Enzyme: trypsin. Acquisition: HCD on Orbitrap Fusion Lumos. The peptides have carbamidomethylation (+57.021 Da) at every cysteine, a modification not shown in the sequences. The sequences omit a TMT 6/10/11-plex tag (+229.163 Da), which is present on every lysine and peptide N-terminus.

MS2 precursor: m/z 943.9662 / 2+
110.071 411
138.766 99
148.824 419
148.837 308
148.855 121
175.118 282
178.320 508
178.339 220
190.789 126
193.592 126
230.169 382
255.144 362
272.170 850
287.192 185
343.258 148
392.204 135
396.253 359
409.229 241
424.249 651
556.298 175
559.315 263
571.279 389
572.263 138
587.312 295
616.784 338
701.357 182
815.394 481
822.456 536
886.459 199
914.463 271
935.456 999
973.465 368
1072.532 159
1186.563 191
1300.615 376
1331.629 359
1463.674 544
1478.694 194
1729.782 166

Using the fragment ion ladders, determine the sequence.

Precursor m/z = 943.9662, charge = 2+, neutral mass = 1885.918 Da.

The y ladder begins at 19.018 (water plus a proton) and is read from the C-terminus:
y1 175.118: +156.100 = R
y2 272.170: +97.052 = P
y3 409.229: +137.059 = H
y4 556.298: +147.069 = F
y? 973.465: +417.167 = residues not identified by this step
y? 1072.532: +99.067 = V
y? 1186.563: +114.031 = N
y? 1300.615: +114.052 = N
y? 1463.674: +163.059 = Y
MH+ minus the last y ion: 423.25 = a mass that would fit G + H, or P + P, after taking off the terminal +229.16

The b ions, taken from the N-terminus, build up from a proton (1.007):
b1 287.192: +286.185 = G with the terminal +229.16
b2 424.249: +137.057 = H
b3 587.312: +163.063 = Y
b4 701.357: +114.045 = N
b5 815.394: +114.037 = N
b6 914.463: +99.069 = V
b? 1331.629: +417.166 = residues not identified by this step
b? 1478.694: +147.065 = F
From the last b ion to the whole peptide (MH+, less water): 390.22 = residues not identified by this step

The steps fix GHYNNV{417.166}FHPR, where a mass stands for residues that they leave open.

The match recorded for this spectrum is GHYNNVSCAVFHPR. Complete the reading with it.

417.166 = SC(cam)AV (calculated 417.168)
The whole peptide comes to 1885.921 Da, against 1885.918 measured.

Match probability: 99%
What each peak is:
imm(H) 110.071
y_1 175.118
whole tag 230.169
y_2-NH3 255.144
y_2 272.170
b_1 287.192
y_3-NH3 392.204
a_2 396.253
y_3 409.229
b_2 424.249
y_4 556.298
a_3 559.315
b_8-H2O 2+ 572.263
b_3 587.312
b_9 2+ 616.784
b_4 701.357
b_5 815.394
b_6 914.463
precursor-NH3 2+ 935.456
y_8 973.465
y_9 1072.532
y_10 1186.563
y_11 1300.615
b_10 1331.629
y_12 1463.674
b_11 1478.694